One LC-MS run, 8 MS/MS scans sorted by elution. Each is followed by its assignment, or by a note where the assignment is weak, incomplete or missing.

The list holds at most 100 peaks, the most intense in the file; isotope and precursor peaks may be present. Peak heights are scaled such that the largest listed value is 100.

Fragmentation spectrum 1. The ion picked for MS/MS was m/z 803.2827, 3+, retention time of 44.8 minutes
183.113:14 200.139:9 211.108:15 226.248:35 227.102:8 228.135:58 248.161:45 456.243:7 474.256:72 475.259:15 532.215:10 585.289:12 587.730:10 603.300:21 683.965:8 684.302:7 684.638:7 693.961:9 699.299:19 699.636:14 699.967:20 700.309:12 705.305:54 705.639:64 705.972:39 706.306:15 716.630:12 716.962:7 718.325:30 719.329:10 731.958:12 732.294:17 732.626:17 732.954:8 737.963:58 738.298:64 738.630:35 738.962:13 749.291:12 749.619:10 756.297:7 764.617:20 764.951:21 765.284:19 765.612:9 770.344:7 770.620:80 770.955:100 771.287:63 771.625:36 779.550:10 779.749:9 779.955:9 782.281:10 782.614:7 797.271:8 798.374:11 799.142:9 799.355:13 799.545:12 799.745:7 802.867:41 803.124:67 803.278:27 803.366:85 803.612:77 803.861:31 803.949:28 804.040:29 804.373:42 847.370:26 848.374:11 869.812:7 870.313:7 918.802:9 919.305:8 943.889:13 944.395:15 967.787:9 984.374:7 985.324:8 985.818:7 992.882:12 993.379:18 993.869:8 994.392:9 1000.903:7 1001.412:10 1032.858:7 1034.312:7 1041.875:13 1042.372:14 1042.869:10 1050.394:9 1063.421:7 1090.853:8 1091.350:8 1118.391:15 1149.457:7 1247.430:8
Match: LNLDRS[Phospho]S[Phospho]GDES[Phospho]M[Oxidation]EDEPETK (98%)
Modifications: phosphorylation on S6, phosphorylation on S7, phosphorylation on S11 and oxidation on M12; Elemental formula: C85H141N24O49P3S; Mass error: +2.1 ppm
Fragment matches:
- a2+, 200.139
- b2-NH3+, 211.108
- int EP, 227.102
- b2+, 228.135
- y2+, 248.161
- b4+, 456.243
- y4+, 474.256
- y4+ isotope, 475.259
- y9-H3PO4++, 532.215
- y5-H2O+, 585.289
- y5+, 603.300
- y6+, 718.325
- y6+ isotope, 719.329
- parent-H3PO4+++, 770.620
- parent-H3PO4+++ isotope, 770.955
- parent-H3PO4+++ 2nd isotope, 771.287
- parent-H3PO4+++ 3rd isotope, 771.625
- parent-H2O+++, 797.271
- parent+++, 803.278
- y7+, 847.370
- y7+ isotope, 848.374
- b15-H3PO4++, 918.802
- b15-H3PO4++ isotope, 919.305
- b15++, 967.787
- y16-H3PO4++, 985.324
- y16-H3PO4++ isotope, 985.818
- y16++, 1034.312
- y17-H3PO4++, 1041.875
- y17-H3PO4++ isotope, 1042.372
- y17-H3PO4++ 2nd isotope, 1042.869
- y9-H3PO4+, 1063.421
- y17++, 1090.853
- y17++ isotope, 1091.350
- b9+, 1118.391
- b10-H3PO4+, 1149.457
- b10+, 1247.430

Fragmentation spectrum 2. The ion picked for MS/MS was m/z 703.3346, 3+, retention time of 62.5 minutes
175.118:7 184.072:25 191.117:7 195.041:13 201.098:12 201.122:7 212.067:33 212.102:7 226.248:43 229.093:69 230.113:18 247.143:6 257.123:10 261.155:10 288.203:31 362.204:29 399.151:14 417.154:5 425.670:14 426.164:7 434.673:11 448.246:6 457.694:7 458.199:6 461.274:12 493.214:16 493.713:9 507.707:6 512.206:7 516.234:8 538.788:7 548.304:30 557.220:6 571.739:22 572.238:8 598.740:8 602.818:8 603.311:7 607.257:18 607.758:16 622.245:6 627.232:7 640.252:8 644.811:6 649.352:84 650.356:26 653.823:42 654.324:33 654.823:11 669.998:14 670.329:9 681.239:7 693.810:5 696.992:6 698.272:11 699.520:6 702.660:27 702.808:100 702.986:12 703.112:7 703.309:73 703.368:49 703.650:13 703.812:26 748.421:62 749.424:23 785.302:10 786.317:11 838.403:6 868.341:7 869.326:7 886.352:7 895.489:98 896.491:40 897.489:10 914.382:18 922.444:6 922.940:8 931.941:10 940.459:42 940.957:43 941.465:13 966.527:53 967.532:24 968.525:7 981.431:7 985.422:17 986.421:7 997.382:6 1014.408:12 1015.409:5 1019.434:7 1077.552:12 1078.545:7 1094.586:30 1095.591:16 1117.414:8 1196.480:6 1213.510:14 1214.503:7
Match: NNPN[Deamidated]ADASTQQAFVTSVTNK (95%)
Modifications: deamidation on N4; Elemental formula: C87H138N26O35; Mass error: +0.1 ppm; Protein: Inactive GDSL esterase/lipase-like protein 23 (GLL23, Q8W4H8)
Fragment matches:
- a2+, 201.098
- int VT, 201.122
- b2-NH3+, 212.067
- int NP, 212.102
- b2+, 229.093
- int TQ, 230.113
- int FV, 247.143
- int QQ, 257.123
- y2+, 261.155
- y3+, 362.204
- int PN[Deamidated]AD, 399.151
- y8++, 448.246
- y4+, 461.274
- b5+, 512.206
- y10-H2O++, 538.788
- y5+, 548.304
- int PN[Deamidated]ADAS, 557.220
- y11-H2O++, 602.818
- y11-NH3++, 603.311
- b6+, 627.232
- y6+, 649.352
- y6+ isotope, 650.356
- y12-NH3++, 653.823
- y12-NH3++ isotope, 654.324
- y12-NH3++ 2nd isotope, 654.823
- b7-NH3+, 681.239
- b7+, 698.272
- y7+, 748.421
- y7+ isotope, 749.424
- b8+, 785.302
- b9-H2O+, 868.341
- b9-NH3+, 869.326
- b9+, 886.352
- y8+, 895.489
- y8+ isotope, 896.491
- y8+ 2nd isotope, 897.489
- y18-NH3++, 931.941
- y18++, 940.459
- y18++ isotope, 940.957
- y18++ 2nd isotope, 941.465
- y9+, 966.527
- y9+ isotope, 967.532
- a10+, 986.421
- b10-NH3+, 997.382
- b10+, 1014.408
- b10+ isotope, 1015.409
- y10-NH3+, 1077.552
- y10+, 1094.586
- y10+ isotope, 1095.591
- b12-NH3+, 1196.480
- b12+, 1213.510
- b12+ isotope, 1214.503

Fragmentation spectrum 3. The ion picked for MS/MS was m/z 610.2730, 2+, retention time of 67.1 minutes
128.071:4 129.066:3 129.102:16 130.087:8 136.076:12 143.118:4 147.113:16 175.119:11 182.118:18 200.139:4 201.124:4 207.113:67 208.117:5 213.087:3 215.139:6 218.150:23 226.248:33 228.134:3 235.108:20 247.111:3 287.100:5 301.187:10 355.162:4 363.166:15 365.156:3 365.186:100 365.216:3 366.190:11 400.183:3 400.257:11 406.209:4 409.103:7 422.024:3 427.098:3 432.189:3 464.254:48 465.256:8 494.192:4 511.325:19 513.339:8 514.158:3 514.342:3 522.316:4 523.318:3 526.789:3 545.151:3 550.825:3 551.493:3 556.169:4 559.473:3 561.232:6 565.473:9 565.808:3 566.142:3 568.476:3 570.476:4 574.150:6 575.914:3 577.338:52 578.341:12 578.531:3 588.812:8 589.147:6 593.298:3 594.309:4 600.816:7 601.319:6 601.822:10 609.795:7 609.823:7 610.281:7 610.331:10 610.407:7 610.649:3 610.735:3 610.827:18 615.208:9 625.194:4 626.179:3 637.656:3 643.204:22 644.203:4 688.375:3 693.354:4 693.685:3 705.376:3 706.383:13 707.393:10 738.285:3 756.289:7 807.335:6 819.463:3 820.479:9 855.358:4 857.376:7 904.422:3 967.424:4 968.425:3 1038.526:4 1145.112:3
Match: SFQC[Trioxidation]ELVM[Oxidation]AK (90%)
Modifications: trioxidation on C4 and oxidation on M8; Elemental formula: C50H82N12O19S2; Mass error: +4.4 ppm
Fragment matches:
- y1-H2O+, 129.102
- y1-NH3+, 130.087
- y1+, 147.113
- y2-H2O+, 200.139
- y2-NH3+, 201.124
- a2+, 207.113
- a2+ isotope, 208.117
- y2+, 218.150
- b2+, 235.108
- int VM[Oxidation], 247.111
- y3-CH4SO+, 301.187
- b3+, 363.166
- y3+, 365.186
- y3+ isotope, 366.190
- y4-CH4SO+, 400.257
- int QC[Trioxidation]E, 409.103
- y4+, 464.254
- y4+ isotope, 465.256
- y5-CH4SO+, 513.339
- b4+, 514.158
- y5-CH4SO+ isotope, 514.342
- int FQC[Trioxidation]E, 556.169
- y5+, 577.338
- y5+ isotope, 578.341
- a5+, 615.208
- b5-H2O+, 625.194
- b5-NH3+, 626.179
- b5+, 643.204
- b5+ isotope, 644.203
- y6-H2O+, 688.375
- y6+, 706.383
- b6+, 756.289
- b7+, 855.358
- y7+, 857.376
- y8-H2O+, 967.424
- y8-H2O+ isotope, 968.425

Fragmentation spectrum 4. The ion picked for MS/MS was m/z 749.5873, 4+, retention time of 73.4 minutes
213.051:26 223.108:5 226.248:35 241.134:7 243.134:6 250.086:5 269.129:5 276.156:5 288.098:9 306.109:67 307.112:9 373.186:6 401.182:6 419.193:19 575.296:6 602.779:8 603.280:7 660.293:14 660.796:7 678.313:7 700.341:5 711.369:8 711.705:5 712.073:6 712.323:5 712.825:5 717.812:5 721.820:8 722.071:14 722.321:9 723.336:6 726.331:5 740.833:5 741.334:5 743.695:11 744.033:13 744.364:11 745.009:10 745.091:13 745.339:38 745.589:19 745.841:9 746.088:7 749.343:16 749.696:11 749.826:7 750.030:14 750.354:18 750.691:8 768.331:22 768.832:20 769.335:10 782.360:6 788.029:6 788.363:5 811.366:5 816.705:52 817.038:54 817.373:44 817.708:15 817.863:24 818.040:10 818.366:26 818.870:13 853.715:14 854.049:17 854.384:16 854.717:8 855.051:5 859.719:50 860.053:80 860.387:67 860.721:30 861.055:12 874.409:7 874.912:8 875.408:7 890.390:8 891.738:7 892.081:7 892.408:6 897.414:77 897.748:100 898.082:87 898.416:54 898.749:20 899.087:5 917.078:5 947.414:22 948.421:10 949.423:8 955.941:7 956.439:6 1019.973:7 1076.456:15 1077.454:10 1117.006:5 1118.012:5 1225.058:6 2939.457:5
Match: DW[Trp->Kynurenin]LESQGHQYIVTDDKEGPDC[Carbamidomethyl]ELEK (90%)
Modifications: oxidation to kynurenine on W2 and carbamidomethylation on C21; Elemental formula: C127H191N33O49S; Mass error: +0.4 ppm
Fragment matches:
- int LE, 243.134
- y2+, 276.156
- b2-H2O+, 288.098
- b2+, 306.109
- b2+ isotope, 307.112
- b3-H2O+, 401.182
- b3+, 419.193
- y10++, 602.779
- y10++ isotope, 603.280
- y11++, 660.293
- y11++ isotope, 660.796
- y5+, 678.313
- y12++, 717.812
- y19+++, 745.009
- parent-H2O++++, 745.091
- parent-H2O++++ isotope, 745.339
- parent-H2O++++ 2nd isotope, 745.589
- parent-H2O++++ 3rd isotope, 745.841
- y13++, 768.331
- y13++ isotope, 768.832
- y13++ 2nd isotope, 769.335
- y21+++, 816.705
- y21+++ isotope, 817.038
- y21+++ 2nd isotope, 817.373
- y21+++ 3rd isotope, 817.708
- y14++, 817.863
- y14++ isotope, 818.366
- y14++ 2nd isotope, 818.870
- y22+++, 859.719
- y22+++ isotope, 860.053
- y22+++ 2nd isotope, 860.387
- y22+++ 3rd isotope, 860.721
- y15++, 874.409
- y15++ isotope, 874.912
- y15++ 2nd isotope, 875.408
- y7+, 890.390
- y23+++, 897.414
- y23+++ isotope, 897.748
- y23+++ 2nd isotope, 898.082
- y23+++ 3rd isotope, 898.416
- y8+, 947.414
- y8+ isotope, 948.421
- y8+ 2nd isotope, 949.423
- y16++, 955.941
- y16++ isotope, 956.439
- y17++, 1019.973
- y9+, 1076.456
- y9+ isotope, 1077.454
- y19++, 1117.006

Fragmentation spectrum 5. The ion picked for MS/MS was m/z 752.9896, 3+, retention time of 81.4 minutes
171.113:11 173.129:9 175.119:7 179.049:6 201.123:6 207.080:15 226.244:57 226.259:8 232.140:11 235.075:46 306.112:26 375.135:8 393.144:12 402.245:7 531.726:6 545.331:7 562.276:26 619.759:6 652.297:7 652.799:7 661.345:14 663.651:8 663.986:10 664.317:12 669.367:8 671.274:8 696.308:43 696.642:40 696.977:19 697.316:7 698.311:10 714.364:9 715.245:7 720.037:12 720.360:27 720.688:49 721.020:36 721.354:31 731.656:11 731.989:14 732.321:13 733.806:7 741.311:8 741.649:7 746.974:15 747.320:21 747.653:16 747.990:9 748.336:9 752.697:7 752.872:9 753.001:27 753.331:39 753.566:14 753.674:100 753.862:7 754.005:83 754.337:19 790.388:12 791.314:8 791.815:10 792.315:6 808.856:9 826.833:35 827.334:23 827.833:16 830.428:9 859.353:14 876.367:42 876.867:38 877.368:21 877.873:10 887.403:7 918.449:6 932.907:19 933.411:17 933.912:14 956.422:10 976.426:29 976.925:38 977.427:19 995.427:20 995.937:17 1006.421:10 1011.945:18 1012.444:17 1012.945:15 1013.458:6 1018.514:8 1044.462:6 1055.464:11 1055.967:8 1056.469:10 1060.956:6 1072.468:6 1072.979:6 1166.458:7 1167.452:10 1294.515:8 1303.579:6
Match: M[Oxidation]SASIVADTAQC[Carbamidomethyl]FSTHHFAC[Carbamidomethyl] (99%)
Modifications: oxidation on M1, carbamidomethylation on C12 and carbamidomethylation on C20; Elemental formula: C94H141N27O32S3; Mass error: +3.2 ppm
Fragment matches:
- y1+, 179.049
- a2+, 207.080
- b2+, 235.075
- b3+, 306.112
- b4-H2O+, 375.135
- b4+, 393.144
- y5+, 671.274
- parent-CH4SO+++, 731.656
- parent-CH4SO+++ isotope, 731.989
- parent-CH4SO+++ 2nd isotope, 732.321
- y12++, 733.806
- y13++, 791.314
- y13++ isotope, 791.815
- y13++ 2nd isotope, 792.315
- y14++, 826.833
- y14++ isotope, 827.334
- y14++ 2nd isotope, 827.833
- y7+, 859.353
- y15++, 876.367
- y15++ isotope, 876.867
- y15++ 2nd isotope, 877.368
- y15++ 3rd isotope, 877.873
- y16++, 932.907
- y16++ isotope, 933.411
- y16++ 2nd isotope, 933.912
- y17++, 976.426
- y17++ isotope, 976.925
- y17++ 2nd isotope, 977.427
- b18-H2O++, 995.427
- b18-H2O++ isotope, 995.937
- y8+, 1006.421
- y18++, 1011.945
- y18++ isotope, 1012.444
- y18++ 2nd isotope, 1012.945
- y19++, 1055.464
- y19++ isotope, 1055.967
- y19++ 2nd isotope, 1056.469
- y9+, 1166.458
- y10+, 1294.515

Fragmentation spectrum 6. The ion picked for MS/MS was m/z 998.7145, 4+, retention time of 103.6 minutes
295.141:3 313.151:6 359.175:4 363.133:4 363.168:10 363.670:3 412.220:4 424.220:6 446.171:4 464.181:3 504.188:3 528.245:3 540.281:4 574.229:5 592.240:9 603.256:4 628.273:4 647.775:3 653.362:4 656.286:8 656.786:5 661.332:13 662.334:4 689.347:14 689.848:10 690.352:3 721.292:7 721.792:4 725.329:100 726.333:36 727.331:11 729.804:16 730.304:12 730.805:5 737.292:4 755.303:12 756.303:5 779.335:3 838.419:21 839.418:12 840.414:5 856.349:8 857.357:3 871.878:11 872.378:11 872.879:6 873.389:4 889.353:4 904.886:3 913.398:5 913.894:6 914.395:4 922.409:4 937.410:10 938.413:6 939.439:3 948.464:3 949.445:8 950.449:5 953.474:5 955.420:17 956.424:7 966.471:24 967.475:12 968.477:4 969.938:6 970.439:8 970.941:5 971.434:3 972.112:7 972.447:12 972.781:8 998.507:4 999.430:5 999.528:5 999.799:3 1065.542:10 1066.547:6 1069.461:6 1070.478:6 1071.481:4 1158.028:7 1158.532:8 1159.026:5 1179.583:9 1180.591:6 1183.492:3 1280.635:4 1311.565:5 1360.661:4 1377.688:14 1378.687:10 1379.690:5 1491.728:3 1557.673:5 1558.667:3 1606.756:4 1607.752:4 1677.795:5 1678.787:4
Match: MGGTTQYTVNNQM[Dioxidation]VNATLMNIADNPTNVQLPGM[Oxidation]YNK (35%)
Fragment matches:
- int NPT-H2O, 295.141
- int NPT, 313.151
- int LMN, 359.175
- y6++, 363.168
- y6++ isotope, 363.670
- int PTNV, 412.220
- y3+, 424.220
- int PTNVQ, 540.281
- y5+, 628.273
- int PTNVQL, 653.362
- y6-CH4SO+, 661.332
- y6-CH4SO+ isotope, 662.334
- y12++, 689.347
- y12++ isotope, 689.848
- y12++ 2nd isotope, 690.352
- b7-H2O+, 721.292
- y6+, 725.329
- y6+ isotope, 726.333
- y6+ 2nd isotope, 727.331
- y7+, 838.419
- y7+ isotope, 839.418
- y7+ 2nd isotope, 840.414
- y8-NH3+, 949.445
- y8-NH3+ isotope, 950.449
- y8+, 966.471
- y8+ isotope, 967.475
- y8+ 2nd isotope, 968.477
- y9+, 1065.542
- y9+ isotope, 1066.547
- y10+, 1179.583
- y10+ isotope, 1180.591
- y11+, 1280.635
- y12-NH3+, 1360.661
- y12+, 1377.688
- y12+ isotope, 1378.687
- y12+ 2nd isotope, 1379.690
- y13+, 1491.728
- b14+, 1557.673
- b14+ isotope, 1558.667
- y14+, 1606.756
- y14+ isotope, 1607.752
- y15+, 1677.795
- y15+ isotope, 1678.787

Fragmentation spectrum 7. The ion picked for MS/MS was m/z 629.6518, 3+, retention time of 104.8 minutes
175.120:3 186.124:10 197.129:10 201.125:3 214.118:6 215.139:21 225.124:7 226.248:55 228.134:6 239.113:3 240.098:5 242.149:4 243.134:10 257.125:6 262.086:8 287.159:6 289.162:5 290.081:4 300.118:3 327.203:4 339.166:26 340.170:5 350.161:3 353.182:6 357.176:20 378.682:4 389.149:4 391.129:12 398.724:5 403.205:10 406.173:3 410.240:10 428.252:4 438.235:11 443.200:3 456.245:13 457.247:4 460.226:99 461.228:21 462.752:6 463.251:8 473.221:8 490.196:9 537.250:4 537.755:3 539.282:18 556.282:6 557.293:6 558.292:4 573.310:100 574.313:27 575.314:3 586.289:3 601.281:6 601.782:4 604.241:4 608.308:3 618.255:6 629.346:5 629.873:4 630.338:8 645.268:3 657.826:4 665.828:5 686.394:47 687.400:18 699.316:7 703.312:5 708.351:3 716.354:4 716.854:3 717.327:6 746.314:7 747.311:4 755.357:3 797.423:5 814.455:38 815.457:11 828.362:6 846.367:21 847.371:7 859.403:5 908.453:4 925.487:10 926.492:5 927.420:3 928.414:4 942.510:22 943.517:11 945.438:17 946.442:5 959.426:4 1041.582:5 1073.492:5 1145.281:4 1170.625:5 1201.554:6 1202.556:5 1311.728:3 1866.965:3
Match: EINVTC[Carbamidomethyl]EVQQLLGNNR (99%)
Modifications: carbamidomethylation on C6; Elemental formula: C77H131N25O28S; Mass error: +1.0 ppm; Protein: ATP synthase subunit beta, chloroplastic (atpB, P19366)
Fragment matches:
- y1+, 175.120
- int NV-CO, 186.124
- int VT, 201.125
- int NV, 214.118
- a2+, 215.139
- b2-H2O+, 225.124
- int IN, 228.134
- int QL, 242.149
- b2+, 243.134
- int QQ, 257.125
- int TC[Carbamidomethyl], 262.086
- y5++, 287.159
- y2+, 289.162
- int C[Carbamidomethyl]E, 290.081
- int INV, 327.203
- b3-H2O+, 339.166
- b3-H2O+ isotope, 340.170
- b3+, 357.176
- int C[Carbamidomethyl]EV, 389.149
- int TC[Carbamidomethyl]E, 391.129
- y3+, 403.205
- a4+, 428.252
- b4-H2O+, 438.235
- y4-NH3+, 443.200
- b4+, 456.245
- b4+ isotope, 457.247
- y4+, 460.226
- y4+ isotope, 461.228
- y8-NH3++, 463.251
- int VTC[Carbamidomethyl]E, 490.196
- b5-H2O+, 539.282
- y5-NH3+, 556.282
- b5+, 557.293
- b5+ isotope, 558.292
- y5+, 573.310
- y5+ isotope, 574.313
- y5+ 2nd isotope, 575.314
- y11++, 665.828
- y6+, 686.394
- y6+ isotope, 687.400
- b6-H2O+, 699.316
- y12++, 716.354
- y12++ isotope, 716.854
- b6+, 717.327
- y7-NH3+, 797.423
- y7+, 814.455
- y7+ isotope, 815.457
- b7-H2O+, 828.362
- b7+, 846.367
- b7+ isotope, 847.371
- y8-NH3+, 925.487
- y8-NH3+ isotope, 926.492
- b8-H2O+, 927.420
- b8-NH3+, 928.414
- y8+, 942.510
- y8+ isotope, 943.517
- b8+, 945.438
- b8+ isotope, 946.442
- y9+, 1041.582
- b9+, 1073.492
- y10+, 1170.625
- b10+, 1201.554
- b10+ isotope, 1202.556

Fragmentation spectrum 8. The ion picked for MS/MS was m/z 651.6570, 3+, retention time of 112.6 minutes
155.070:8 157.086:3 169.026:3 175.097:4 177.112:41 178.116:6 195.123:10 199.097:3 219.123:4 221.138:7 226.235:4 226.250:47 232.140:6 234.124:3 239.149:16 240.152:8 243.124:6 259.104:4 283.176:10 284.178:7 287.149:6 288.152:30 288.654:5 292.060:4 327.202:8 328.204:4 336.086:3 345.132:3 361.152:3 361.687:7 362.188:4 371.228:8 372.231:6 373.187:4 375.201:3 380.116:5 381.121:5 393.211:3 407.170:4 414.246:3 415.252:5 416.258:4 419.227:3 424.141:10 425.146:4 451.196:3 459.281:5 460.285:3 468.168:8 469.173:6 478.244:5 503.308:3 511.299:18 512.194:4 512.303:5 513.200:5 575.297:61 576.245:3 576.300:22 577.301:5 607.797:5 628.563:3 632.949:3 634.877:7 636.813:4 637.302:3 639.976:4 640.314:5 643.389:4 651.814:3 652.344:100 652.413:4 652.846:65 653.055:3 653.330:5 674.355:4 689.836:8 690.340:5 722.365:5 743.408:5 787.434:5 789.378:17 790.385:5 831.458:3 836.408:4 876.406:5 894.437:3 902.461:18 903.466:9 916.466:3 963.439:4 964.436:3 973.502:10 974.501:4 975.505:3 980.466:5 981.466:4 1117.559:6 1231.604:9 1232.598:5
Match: S[Dehydrated]YTNLLDLASGNFPVM[Oxidation]GR (40%) / SYT[Dehydrated]NLLDLASGNFPVM[Oxidation]GR (40%)
Fragment matches, taking the likeliest candidate:
- y2+, 232.140
- int SGN, 259.104
- y5++, 288.152
- y5++ isotope, 288.654
- y6++, 361.687
- y6++ isotope, 362.188
- y4-CH4SO+, 414.246
- y4+, 478.244
- y5-CH4SO+, 511.299
- y5-CH4SO+ isotope, 512.303
- y5+, 575.297
- y5+ isotope, 576.300
- y5+ 2nd isotope, 577.301
- y12++, 640.314
- b6+, 674.355
- y6+, 722.365
- b7+, 789.378
- b7+ isotope, 790.385
- y7+, 836.408
- y8-NH3+, 876.406
- b8+, 902.461
- b8+ isotope, 903.466
- y9-CH4SO+, 916.466
- y9-NH3+, 963.439
- y9-NH3+ isotope, 964.436
- b9+, 973.502
- b9+ isotope, 974.501
- b9+ 2nd isotope, 975.505
- y9+, 980.466
- y9+ isotope, 981.466
- b11+, 1117.559
- b12+, 1231.604
- b12+ isotope, 1232.598

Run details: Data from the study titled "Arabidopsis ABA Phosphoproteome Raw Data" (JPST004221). Organism(s): Arabidopsis thaliana. The sample was digested using trypsin. Fragmentation was carried out by HCD, with Q Exactive as the instrument.